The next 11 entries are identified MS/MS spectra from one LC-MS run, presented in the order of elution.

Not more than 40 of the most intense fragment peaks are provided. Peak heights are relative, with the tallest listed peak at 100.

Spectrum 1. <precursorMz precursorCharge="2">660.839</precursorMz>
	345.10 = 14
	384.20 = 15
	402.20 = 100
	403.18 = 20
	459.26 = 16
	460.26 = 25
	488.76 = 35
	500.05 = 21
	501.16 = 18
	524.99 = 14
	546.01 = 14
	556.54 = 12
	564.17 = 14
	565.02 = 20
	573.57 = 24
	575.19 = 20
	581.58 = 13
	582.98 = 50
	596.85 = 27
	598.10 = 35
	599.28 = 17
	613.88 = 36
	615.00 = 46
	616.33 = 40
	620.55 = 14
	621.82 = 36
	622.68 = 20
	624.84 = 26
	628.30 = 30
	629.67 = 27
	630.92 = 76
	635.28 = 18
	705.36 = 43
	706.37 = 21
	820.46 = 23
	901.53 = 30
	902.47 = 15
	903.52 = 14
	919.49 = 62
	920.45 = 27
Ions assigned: 402.20 y3, 705.36 y6, 820.46 y7, 488.76 y8^2+, 345.10 b1, 616.33 b3, 919.49 b6, 384.20 y3-18, 403.18 y3 13C, 706.37 y6 13C, 920.45 b6 13C
Top candidate: (tmt)-DRDSTDQVR
Probability: 99%

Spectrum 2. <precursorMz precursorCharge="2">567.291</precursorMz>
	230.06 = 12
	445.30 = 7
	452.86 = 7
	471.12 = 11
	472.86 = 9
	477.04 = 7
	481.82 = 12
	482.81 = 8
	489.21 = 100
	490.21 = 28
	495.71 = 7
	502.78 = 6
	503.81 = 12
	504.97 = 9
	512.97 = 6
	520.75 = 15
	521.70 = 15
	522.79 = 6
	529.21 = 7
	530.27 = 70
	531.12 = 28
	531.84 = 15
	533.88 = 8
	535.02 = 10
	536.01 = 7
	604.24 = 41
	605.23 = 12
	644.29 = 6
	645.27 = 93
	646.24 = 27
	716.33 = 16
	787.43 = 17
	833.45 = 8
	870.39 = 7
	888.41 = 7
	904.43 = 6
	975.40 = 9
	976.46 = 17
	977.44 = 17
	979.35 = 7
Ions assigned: 489.21 y5, 604.24 y6, 833.45 y8, 530.27 b3, 645.27 b4, 716.33 b5, 787.43 b6, 888.41 b7, 870.39 b7-18, 490.21 y5 13C, 531.12 b3 13C, 605.23 y6 13C, 646.24 b4 13C
Top candidate: (tmt)-ANDDAATAR
Probability: 99%

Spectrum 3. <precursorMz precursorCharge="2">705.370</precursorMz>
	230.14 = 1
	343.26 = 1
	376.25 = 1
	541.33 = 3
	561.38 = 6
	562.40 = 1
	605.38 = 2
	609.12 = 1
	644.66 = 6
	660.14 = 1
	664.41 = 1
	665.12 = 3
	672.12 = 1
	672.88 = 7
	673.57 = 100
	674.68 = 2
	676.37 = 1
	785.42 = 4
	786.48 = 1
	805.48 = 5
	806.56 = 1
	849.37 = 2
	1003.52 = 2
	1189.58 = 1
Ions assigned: 376.25 y1, 561.38 y3, 805.48 y5, 343.26 b1, 605.38 b3, 849.37 b5, 562.40 y3 13C, 806.56 y5 13C
Top candidate: (tmt)-LM(ox)DEDNAK(tmt)
Probability: 90%

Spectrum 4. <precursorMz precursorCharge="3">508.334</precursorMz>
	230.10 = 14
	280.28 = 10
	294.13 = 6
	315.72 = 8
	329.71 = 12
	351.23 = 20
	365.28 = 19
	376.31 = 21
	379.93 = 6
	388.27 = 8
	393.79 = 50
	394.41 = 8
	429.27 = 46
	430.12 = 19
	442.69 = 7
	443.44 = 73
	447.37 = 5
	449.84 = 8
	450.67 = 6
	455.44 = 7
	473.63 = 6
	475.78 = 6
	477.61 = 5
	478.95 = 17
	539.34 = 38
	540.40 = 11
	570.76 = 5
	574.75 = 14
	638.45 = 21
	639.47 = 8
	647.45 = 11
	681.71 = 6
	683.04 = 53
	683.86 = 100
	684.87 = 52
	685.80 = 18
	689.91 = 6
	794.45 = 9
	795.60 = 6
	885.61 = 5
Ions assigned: 376.31 y1, 539.34 y2, 638.45 y3, 794.45 y5, 329.71 b2^2+, 365.28 b3^2+, 393.79 b4^2+, 885.61 b5, 443.44 b5^2+, 574.75 b7^2+, 540.40 y2 13C, 639.47 y3 13C, 795.60 y5 13C
Top candidate: (tmt)-K(tmt)AAGVVYK(tmt)
Probability: 99%

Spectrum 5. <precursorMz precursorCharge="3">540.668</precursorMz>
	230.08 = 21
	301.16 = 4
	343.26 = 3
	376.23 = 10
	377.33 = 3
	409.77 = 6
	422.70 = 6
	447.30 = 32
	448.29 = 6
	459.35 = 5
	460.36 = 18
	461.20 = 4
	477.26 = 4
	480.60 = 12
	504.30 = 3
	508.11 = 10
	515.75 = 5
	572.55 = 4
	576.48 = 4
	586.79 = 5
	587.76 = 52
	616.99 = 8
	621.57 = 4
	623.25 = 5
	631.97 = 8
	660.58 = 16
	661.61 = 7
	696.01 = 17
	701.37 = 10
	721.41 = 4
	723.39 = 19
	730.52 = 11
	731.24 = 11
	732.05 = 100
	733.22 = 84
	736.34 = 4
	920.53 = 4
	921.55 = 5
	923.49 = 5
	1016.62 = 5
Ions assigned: 376.23 y1, 447.30 y2, 460.36 y4^2+, 616.99 y7^2+, 660.58 y8^2+, 301.16 b1, 459.35 b3, 230.08 b3^2+, 701.37 b5, 587.76 b7^2+, 377.33 y1 13C, 448.29 y2 13C
Top candidate: (tmt)-ASALEK(tmt)DAK(tmt)
Probability: 99%

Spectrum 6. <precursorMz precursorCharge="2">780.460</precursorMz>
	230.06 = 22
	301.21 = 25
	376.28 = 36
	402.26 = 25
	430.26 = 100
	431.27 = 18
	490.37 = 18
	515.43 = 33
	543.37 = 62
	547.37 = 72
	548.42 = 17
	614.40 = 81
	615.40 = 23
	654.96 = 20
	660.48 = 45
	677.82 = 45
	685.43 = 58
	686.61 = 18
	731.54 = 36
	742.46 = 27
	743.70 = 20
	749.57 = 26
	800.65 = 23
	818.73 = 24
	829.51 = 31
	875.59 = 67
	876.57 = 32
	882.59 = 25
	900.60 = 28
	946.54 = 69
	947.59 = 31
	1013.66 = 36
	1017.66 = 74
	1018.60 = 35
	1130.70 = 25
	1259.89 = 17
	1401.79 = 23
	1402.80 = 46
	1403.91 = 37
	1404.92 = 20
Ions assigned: 376.28 y1, 490.37 y2, 547.37 y3, 660.48 y4, 731.54 y5, 875.59 y7, 946.54 y8, 1017.66 y9, 1130.70 y10, 1259.89 y11, 301.21 b1, 430.26 b2, 543.37 b3, 614.40 b4, 685.43 b5, 742.46 b6, 829.51 b7, 900.60 b8, 1013.66 b9, 882.59 b8-18, 402.26 a2, 515.43 a3, 431.27 b2 13C, 548.42 y3 13C, 615.40 b4 13C, 686.61 b5 13C, 876.57 y7 13C, 947.59 y8 13C, 1018.60 y9 13C
Top candidate: (tmt)-AEIAAGSAIGNK(tmt)
Probability: 99%

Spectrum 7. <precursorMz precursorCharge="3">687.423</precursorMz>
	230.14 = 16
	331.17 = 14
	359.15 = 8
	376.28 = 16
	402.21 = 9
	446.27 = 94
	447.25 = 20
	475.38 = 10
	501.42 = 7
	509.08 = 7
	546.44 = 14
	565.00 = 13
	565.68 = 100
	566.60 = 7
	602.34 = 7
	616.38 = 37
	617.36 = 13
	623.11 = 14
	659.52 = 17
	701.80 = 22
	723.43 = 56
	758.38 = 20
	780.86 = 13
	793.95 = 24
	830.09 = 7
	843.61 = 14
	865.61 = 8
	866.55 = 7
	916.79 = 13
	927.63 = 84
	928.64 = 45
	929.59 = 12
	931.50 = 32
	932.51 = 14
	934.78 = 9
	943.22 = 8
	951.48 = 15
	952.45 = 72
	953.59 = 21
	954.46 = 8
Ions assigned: 376.28 y1, 475.38 y2, 546.44 y3, 659.52 y4, 509.08 y5^2+, 565.68 y6^2+, 623.11 y7^2+, 723.43 y9^2+, 780.86 y10^2+, 830.09 y11^2+, 865.61 y12^2+, 331.17 b1, 402.21 b2, 501.42 b3, 616.38 b4, 931.50 b7, 701.80 b9^2+, 758.38 b10^2+, 793.95 b11^2+, 617.36 b4 13C, 932.51 b7 13C
Top candidate: (tmt)-TAVDAEDLK(tmt)LAVK(tmt)
Probability: 99%

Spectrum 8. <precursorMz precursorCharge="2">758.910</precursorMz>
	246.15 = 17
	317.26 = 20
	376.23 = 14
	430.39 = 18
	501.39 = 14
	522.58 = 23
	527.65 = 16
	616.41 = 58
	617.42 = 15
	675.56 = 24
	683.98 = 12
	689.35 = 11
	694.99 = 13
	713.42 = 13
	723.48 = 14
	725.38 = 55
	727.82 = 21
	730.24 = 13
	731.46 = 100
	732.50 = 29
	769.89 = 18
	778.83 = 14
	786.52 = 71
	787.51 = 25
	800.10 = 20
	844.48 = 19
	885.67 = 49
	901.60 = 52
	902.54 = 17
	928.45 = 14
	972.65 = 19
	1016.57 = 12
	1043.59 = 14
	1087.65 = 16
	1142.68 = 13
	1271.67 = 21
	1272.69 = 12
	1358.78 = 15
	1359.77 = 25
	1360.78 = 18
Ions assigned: 246.15 y2, 786.52 y7, 901.60 y8, 1016.57 y9, 1087.65 y10, 317.26 b1, 430.39 b2, 501.39 b3, 616.41 b4, 731.46 b5, 844.48 b6, 972.65 b7, 1043.59 b8, 1142.68 b9, 1271.67 b10, 713.42 b5-18, 617.42 b4 13C, 732.50 b5 13C, 787.51 y7 13C, 902.54 y8 13C, 1272.69 b10 13C
Top candidate: (tmt)-SLADDIQAVEAR
Probability: 99%

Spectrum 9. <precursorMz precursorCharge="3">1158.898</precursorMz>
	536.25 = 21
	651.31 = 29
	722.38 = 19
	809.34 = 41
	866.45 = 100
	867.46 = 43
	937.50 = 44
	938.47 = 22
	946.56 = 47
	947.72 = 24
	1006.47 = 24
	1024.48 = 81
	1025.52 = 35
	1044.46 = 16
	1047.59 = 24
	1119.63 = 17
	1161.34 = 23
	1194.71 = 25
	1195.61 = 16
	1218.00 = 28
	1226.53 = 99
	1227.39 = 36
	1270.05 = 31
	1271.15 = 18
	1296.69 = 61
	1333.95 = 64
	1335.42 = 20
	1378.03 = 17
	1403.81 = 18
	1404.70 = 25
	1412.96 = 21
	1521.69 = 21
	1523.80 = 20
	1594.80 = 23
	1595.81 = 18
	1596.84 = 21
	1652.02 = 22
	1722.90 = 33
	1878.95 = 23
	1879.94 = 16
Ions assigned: 536.25 y4, 651.31 y5, 722.38 y6, 809.34 y7, 866.45 y8, 937.50 y9, 1024.48 y10, 1596.84 y16, 946.56 b8, 1047.59 b9, 1194.71 b10, 1523.80 b14, 1594.80 b15, 1722.90 b17, 1878.95 b19, 1226.53 b25^2+, 1270.05 b26^2+, 1333.95 b28^2+, 1412.96 b30^2+, 1006.47 y10-18, 1119.63 y11-18, 1521.69 y15-18, 1403.81 b30-18^2+, 867.46 y8 13C, 938.47 y9 13C, 947.72 b8 13C, 1025.52 y10 13C, 1195.61 b10 13C, 1595.81 b15 13C, 1879.94 b19 13C
Top candidate: (tmt)-VGESSSGITFGNSAAGAGVGGMTLLSAGSADTMER
Probability: 90%

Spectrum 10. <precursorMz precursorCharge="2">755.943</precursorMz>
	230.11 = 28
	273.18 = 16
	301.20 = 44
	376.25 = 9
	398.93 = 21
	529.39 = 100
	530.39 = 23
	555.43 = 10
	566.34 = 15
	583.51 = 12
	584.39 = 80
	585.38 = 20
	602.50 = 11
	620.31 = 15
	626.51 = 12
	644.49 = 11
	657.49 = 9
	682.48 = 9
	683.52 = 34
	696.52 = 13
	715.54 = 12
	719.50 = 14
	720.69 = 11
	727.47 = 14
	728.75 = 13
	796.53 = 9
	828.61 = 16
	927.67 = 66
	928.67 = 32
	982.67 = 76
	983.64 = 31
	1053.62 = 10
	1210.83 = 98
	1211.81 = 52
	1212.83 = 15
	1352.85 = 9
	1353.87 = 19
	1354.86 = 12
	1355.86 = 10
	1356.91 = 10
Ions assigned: 529.39 y5, 644.49 y6, 715.54 y7, 828.61 y8, 927.67 y9, 1210.83 y12, 301.20 b1, 584.39 b4, 683.52 b5, 796.53 b6, 982.67 b8, 626.51 y6-18, 566.34 b4-18, 273.18 a1, 530.39 y5 13C, 585.38 b4 13C, 928.67 y9 13C, 983.64 b8 13C, 1211.81 y12 13C
Top candidate: (tmt)-APADVLADIAAVR
Probability: 99%

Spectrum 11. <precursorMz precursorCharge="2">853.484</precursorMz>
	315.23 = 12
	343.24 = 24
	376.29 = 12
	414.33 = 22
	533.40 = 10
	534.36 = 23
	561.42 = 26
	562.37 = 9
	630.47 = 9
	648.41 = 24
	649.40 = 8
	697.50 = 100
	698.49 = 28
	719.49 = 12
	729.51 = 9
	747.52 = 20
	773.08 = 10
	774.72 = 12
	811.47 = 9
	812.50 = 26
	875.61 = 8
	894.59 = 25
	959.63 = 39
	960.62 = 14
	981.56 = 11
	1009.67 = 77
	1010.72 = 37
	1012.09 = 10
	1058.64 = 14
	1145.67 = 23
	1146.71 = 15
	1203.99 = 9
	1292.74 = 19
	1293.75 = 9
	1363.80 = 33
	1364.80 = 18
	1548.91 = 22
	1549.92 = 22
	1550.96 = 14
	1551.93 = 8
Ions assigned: 376.29 y1, 534.36 y3, 697.50 y4, 812.50 y5, 959.63 y6, 1058.64 y7, 1145.67 y8, 1292.74 y9, 1363.80 y10, 343.24 b1, 414.33 b2, 561.42 b3, 648.41 b4, 747.52 b5, 894.59 b6, 1009.67 b7, 630.47 b4-18, 729.51 b5-18, 315.23 a1, 533.40 a3, 719.49 a5, 562.37 b3 13C, 649.40 b4 13C, 698.49 y4 13C, 960.62 y6 13C, 1010.72 b7 13C, 1146.71 y8 13C, 1293.75 y9 13C, 1364.80 y10 13C
Top candidate: (tmt)-IAFSVFDYGTK(tmt)
Probability: 99%

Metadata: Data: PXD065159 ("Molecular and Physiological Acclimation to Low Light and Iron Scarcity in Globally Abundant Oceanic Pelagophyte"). The sample is from Pelagomonas calceolata. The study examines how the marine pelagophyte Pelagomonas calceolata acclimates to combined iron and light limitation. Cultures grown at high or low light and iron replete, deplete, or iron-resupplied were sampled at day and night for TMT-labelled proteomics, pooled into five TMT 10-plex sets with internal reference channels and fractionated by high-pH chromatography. The sample: strain: CCMP1756; material: cells; medium: Aquil synthetic seawater; mixed conditions: iron replete, deplete and resupply at high and low light, day and night, plus pooled reference; fraction: 10. Protease: trypsin. MS/MS on LTQ Orbitrap Velos, fragmentation by CID. Fragment m/z values are accurate only to about 0.5.